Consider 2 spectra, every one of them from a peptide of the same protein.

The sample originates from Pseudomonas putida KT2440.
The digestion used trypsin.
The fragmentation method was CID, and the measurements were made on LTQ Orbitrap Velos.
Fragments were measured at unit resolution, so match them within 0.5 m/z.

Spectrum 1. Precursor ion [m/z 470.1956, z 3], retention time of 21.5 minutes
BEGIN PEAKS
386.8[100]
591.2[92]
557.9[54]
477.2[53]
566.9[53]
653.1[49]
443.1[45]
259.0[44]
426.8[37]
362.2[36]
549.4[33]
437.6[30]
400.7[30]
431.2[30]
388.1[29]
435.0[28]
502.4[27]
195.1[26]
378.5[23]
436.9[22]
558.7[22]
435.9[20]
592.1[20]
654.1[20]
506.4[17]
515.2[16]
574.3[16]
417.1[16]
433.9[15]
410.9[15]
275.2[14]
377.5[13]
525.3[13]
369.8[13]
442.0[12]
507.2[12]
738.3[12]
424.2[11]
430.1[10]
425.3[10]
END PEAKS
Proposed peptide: EM[Oxidation]EHQFNDSGAK
Posterior probability: 0.99
Assignments: y_3 = 275.2; y_4 = 362.2; y_5 = 477.2; y_6 = 591.2; y_7 = 738.3; y_7(2+) = 369.8; y_8(2+) = 433.9; y_9(2+) = 502.4; y_10(2+) = 566.9; y_10(3+) = 378.5; b_2-18 = 259.0; b_3-18 = 388.1; b_6-18(2+) = 400.7; b_8-18(2+) or a_4 = 515.2; y_6 isotope = 592.1

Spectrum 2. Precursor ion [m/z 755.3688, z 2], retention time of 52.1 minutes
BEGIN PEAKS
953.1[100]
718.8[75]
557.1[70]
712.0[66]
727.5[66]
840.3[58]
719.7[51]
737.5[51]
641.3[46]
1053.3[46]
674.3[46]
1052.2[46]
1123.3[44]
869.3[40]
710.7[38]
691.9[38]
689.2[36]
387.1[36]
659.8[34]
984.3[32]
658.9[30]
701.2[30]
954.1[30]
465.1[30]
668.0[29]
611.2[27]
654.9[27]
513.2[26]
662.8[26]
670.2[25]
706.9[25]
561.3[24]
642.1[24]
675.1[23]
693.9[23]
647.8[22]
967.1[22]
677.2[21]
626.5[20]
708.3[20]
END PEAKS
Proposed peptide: TGDIAVIQADGYMR
Posterior probability: 0.99
Assignments: y_5 = 641.3; y_6 = 712.0; y_7 = 840.3; y_8 = 953.1; y_9 = 1052.2; y_10 = 1123.3; b_4 = 387.1; b_6 = 557.1; b_7 = 670.2; b_9 = 869.3; b_10 = 984.3; y_5 isotope = 642.1; y_8 isotope = 954.1

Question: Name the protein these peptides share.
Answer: Long-chain-fatty-acid--CoA ligase (fadD-I, Q88EB7).

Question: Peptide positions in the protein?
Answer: EMEHQFNDSGAK (113-124), TGDIAVIQADGYMR (437-450).

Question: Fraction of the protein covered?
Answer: 26 of 565 residues covered (5%).